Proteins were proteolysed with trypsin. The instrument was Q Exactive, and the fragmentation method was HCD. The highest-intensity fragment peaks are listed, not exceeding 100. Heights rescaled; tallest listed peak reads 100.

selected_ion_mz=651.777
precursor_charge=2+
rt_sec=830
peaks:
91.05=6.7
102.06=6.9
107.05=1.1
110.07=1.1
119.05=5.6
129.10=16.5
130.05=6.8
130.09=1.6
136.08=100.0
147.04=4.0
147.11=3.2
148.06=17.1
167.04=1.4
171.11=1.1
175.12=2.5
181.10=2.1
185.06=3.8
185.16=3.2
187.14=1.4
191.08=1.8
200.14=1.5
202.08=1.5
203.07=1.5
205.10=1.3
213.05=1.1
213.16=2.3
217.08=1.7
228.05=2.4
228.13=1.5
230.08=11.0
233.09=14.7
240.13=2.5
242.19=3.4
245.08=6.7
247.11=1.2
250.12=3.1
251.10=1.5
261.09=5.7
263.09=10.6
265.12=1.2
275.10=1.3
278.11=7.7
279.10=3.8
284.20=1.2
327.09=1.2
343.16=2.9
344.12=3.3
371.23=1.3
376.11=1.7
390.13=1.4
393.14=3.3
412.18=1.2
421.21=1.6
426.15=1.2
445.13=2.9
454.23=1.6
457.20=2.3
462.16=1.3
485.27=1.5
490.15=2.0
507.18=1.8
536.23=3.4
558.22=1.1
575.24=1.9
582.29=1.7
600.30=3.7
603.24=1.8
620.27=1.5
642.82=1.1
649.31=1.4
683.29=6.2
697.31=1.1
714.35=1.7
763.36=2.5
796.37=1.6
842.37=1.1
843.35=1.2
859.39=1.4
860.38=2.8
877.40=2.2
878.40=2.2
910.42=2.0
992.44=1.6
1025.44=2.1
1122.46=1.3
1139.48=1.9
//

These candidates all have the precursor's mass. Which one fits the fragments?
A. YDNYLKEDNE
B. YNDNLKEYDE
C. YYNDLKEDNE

YNDNLKEYDE (B).

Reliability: firm, 99%
Interpreted peaks: y(1) = 148.06 | y(2) = 263.09 | y(3) = 426.15 | y(5) = 683.29 | y(6) = 796.37 | y(7) = 910.42 | y(8) = 1025.44 | y(9) = 1139.48 | b(2) = 278.11 | b(3) = 393.14 | b(4) = 507.18 | b(5) = 620.27 | b(7) = 877.40 | y(1)-H2O = 130.05 | y(2)-H2O = 245.08 | y(9)-NH3 = 1122.46 | b(2)-NH3 = 261.09 | b(3)-NH3 = 376.11 | b(4)-NH3 = 490.15 | b(5)-NH3 = 603.24 | b(7)-H2O = 859.39 | b(7)-NH3 = 860.38 | a(2) = 250.12 | internal NL-CO = 200.14 | internal ND-CO = 202.08 | internal NL = 228.13 | internal ND = 230.08 | internal LK = 242.19 | internal YD-CO = 251.10 | internal YD = 279.10 | internal DNL = 343.16 | internal NDN = 344.12 | internal LKE = 371.23 | internal KEY = 421.21 | internal NDNL = 457.20 | internal NLKE = 485.27 | internal KEYD = 536.23 | imm E = 102.06 | imm Y = 136.08